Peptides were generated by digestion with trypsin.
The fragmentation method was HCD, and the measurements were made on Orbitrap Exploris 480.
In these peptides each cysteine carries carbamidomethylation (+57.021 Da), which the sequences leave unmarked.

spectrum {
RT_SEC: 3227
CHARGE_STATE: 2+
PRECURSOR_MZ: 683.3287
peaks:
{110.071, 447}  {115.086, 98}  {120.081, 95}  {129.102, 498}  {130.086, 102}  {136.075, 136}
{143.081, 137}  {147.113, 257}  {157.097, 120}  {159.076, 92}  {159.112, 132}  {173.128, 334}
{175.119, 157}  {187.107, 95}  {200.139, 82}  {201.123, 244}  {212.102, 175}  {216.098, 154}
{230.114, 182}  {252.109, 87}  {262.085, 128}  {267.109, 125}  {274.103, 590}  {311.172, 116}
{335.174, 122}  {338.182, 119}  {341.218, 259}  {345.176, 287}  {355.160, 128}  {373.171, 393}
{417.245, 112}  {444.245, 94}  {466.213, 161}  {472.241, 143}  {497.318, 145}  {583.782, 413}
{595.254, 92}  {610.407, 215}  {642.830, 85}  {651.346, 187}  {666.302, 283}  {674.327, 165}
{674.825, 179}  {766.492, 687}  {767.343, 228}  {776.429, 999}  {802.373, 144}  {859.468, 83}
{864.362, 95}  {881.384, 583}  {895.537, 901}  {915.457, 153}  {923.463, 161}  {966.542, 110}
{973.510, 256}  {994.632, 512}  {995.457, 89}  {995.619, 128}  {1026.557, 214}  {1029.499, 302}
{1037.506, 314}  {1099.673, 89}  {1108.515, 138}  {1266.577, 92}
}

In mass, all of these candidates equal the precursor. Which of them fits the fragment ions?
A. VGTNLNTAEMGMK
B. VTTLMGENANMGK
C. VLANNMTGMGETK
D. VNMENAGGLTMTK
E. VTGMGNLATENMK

The answer is A. Totals of matched b and y ions: 10 for A, 4 for B, 2 for C, 2 for D and 4 for E.

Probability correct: 99%
Matched peaks: y1+ +K 147.113, y3+ +GM 335.174, y4+ +M 466.213, y5+ +E 595.254, y6+ +A 666.302, y7+ +T 767.343, y8+ +N 881.384, y10+ +NL 1108.515, y12+ +GT 1266.577, b2+ +VG 157.097, y1-NH3+ 130.086, y8-NH3+ 864.362, b4-NH3+ 355.160, a2+ 129.102, precursor-H2O++ 674.327, precursor-H2O++ isotope 674.825
Another precursor seems to contribute: TGDVVEGVIRPPK [z=2] - b2+ 159.076, b3+ 274.103, y3+ 341.218, b4+ 373.171, b5+ 472.241, y4+ 497.318, y5+ 610.407, y7+ 766.492, y8+ 895.537, b10+ 1026.557